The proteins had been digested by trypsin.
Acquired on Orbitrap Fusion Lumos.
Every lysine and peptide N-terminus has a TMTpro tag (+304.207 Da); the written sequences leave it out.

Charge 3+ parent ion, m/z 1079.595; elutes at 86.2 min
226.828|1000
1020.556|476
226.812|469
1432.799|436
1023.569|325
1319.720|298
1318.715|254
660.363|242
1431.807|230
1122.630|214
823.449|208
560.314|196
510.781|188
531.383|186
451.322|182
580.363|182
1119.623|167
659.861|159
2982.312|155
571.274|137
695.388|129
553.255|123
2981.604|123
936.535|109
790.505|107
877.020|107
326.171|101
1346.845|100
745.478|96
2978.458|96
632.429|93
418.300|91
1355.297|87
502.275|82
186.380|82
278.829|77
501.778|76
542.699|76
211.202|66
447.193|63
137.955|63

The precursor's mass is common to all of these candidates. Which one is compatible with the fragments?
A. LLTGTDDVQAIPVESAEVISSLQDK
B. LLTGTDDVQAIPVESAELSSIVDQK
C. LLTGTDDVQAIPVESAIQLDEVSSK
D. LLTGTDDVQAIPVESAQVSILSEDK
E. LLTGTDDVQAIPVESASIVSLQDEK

Choice E, LLTGTDDVQAIPVESASIVSLQDEK. Totals of matched b and y ions: 9 for A, 9 for B, 9 for C, 10 for D and 15 for E.

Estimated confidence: 99%
Peak annotations: 451.322 y1, 580.363 y2, 695.388 y3, 823.449 y4, 936.535 y5, 1023.569 y6, 1122.630 y7, 418.300 b1, 531.383 b2, 632.429 b3, 790.505 b5, 1020.556 b7, 1119.623 b8, 1318.715 b10, 1431.807 b11, 326.171 PVE internal, 571.274 PVESAS internal, 1319.720 b10 13C